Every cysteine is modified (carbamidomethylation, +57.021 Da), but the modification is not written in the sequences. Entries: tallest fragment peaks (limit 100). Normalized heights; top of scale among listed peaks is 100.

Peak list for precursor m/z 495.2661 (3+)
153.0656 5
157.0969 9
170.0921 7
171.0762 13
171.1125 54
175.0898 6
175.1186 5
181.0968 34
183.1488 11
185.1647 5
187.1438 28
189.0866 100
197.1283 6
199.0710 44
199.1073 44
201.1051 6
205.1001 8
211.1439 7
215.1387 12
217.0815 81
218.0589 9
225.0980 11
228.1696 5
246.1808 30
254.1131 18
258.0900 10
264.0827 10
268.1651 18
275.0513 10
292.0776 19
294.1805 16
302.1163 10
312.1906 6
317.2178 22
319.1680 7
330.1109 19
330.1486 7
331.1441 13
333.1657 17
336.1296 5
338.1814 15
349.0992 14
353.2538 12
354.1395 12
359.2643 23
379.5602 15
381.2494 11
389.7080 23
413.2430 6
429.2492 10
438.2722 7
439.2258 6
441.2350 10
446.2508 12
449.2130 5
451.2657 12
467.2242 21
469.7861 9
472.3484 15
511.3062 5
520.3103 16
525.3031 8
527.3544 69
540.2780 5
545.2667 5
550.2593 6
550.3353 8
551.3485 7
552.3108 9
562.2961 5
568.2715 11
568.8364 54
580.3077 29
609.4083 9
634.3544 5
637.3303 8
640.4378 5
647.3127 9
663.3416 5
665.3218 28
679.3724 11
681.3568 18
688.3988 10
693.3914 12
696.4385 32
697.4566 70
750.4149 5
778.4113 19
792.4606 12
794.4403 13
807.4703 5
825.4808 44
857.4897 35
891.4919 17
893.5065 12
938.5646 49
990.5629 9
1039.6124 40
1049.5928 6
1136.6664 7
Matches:
1. DTMPTLESHILVK	99%
Chemical formula: C65H110N16O21S
Error: +0.8 ppm
Explained intensity: 44%
From protein: Oligopeptide ABC transporter, periplasmic oligopeptide-binding protein (SPO0706, Q5LVJ5)
Measured neutral mass: 1482.776 Da
Stretches of unproven order: D1-T2, V12-K13
Peaks accounted for: 246.1808 y(2)+ | 359.2643 y(3)+ | 472.3484 y(4)+ | 609.4083 y(5)+ | 696.4385 y(6)+ | 825.4808 y(7)+ | 413.2430 y(7)++ | 938.5646 y(8)+ | 469.7861 y(8)++ | 1039.6124 y(9)+ | 520.3103 y(9)++ | 1136.6664 y(10)+ | 568.8364 y(10)++ | 379.5602 y(10)+++ | 634.3544 y(11)++ | 217.0815 b(2)+ | 228.1696 y(2)-H2O+ | 807.4703 y(7)-H2O+ | 511.3062 y(9)-H2O++ | 199.0710 b(2)-H2O+ | 330.1109 b(3)-H2O+ | 189.0866 a(2)+ | 294.1805 internal PTL-H2O | 312.1906 internal PTL | 330.1486 internal TMP | 336.1296 internal ESH-H2O | 338.1814 internal SHI | 354.1395 internal ESH | 441.2350 internal PTLE | 451.2657 internal SHIL | 467.2242 internal LESH | 665.3218 internal PTLESH

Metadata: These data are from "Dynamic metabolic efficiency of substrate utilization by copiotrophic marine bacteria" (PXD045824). Species in the dataset: Alteromonas macleodii and Ruegeria pomeroyi DSS-3. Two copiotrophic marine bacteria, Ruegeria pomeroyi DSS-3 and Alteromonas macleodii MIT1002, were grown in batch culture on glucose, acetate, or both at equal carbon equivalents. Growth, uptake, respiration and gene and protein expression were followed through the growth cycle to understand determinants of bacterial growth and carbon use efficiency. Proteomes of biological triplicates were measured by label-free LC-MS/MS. The digestion used trypsin. Run on Orbitrap Fusion.